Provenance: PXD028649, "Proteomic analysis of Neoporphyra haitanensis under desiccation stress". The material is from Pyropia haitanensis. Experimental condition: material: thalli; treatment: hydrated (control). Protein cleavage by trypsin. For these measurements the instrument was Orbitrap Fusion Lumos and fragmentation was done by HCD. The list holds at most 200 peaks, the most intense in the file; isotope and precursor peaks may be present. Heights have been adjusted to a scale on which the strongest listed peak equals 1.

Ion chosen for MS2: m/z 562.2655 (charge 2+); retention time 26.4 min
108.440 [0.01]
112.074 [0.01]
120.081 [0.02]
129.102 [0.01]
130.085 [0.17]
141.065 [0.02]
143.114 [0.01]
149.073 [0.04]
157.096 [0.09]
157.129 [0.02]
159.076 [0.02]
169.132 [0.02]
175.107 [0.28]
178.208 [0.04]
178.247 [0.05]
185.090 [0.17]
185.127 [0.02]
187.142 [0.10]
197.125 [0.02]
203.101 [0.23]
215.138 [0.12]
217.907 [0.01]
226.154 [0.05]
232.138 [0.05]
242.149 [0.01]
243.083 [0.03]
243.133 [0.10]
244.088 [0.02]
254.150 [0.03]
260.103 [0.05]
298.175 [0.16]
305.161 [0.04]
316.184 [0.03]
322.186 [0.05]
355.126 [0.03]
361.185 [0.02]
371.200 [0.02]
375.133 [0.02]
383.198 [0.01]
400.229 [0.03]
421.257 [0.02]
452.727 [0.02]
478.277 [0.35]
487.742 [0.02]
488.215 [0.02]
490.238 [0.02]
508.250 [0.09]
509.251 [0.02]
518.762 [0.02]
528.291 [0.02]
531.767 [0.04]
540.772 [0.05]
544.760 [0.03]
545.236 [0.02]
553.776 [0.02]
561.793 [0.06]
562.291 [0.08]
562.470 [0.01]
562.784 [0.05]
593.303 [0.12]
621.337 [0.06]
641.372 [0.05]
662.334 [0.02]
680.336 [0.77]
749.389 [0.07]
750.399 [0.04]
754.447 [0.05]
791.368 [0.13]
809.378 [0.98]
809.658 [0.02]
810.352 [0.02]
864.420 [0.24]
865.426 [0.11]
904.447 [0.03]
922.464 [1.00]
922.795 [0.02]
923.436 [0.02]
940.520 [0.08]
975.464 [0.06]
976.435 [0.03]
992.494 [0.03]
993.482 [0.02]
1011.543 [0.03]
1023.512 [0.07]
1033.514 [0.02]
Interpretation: MQDQLFEGR
How sure: 90%
Elemental formula: C47H74N14O16S; Monoisotopic mass: 1122.5128 Da; Precursor mass error: +3.2 ppm; Bond coverage: 7 of 8; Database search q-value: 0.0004; Protein match: Uncharacterized protein (I4F81_007821, A0ACC3C5Z6); Residues: 219-227; Measured neutral mass: 1122.516 Da; Order not fixed by the main ion series: G8-R9
Explained peaks: y7 at 864.420, y7 isotope at 865.426, y4 at 508.250, y6 at 749.389, y5 at 621.337, y8-NH3 at 975.464, b2 at 260.103, y2 at 232.138, y6 isotope at 750.399, y8 at 992.494, b2-NH3 at 243.083, y8-H2O++ at 487.742, immonium F at 120.081, y3 at 361.185, y4-H2O at 490.238, b3 at 375.133, y4 isotope at 509.251
Likely co-fragmented peptide: TTLESDGVFR/2 at m/z 562.78, with b2 at 203.101, b3 at 316.184, y2 at 322.186, y3 at 421.257, y4 at 478.277, y5 at 593.303, y6 at 680.336, y7 at 809.378, y8 at 922.464, y9 at 1023.512